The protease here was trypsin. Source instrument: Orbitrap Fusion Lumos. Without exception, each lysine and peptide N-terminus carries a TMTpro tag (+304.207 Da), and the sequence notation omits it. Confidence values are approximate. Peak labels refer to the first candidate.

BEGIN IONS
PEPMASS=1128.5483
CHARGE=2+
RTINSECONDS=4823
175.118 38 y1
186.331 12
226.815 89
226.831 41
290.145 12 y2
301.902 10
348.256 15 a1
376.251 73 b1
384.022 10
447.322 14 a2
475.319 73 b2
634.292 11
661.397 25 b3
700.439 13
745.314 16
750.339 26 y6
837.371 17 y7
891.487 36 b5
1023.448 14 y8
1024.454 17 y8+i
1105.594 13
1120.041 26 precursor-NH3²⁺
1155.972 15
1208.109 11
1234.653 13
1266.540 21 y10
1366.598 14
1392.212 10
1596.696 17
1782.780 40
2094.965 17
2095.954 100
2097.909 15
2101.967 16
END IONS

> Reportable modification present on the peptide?
No modification to report.

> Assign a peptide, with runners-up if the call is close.
#1 AVWTEVNEWSPAYEDR [confident, 99%]

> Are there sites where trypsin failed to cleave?
Count: 0.

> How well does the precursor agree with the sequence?
The m/z calculates to 1128.5483, so the error is 0.0 ppm.

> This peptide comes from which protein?
Uncharacterized protein (Bd2744, Q6MJM8), residues 20 to 35.

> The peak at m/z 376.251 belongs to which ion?
Identity of m/z 376.251: b1 - the first residue (A), charge 1+.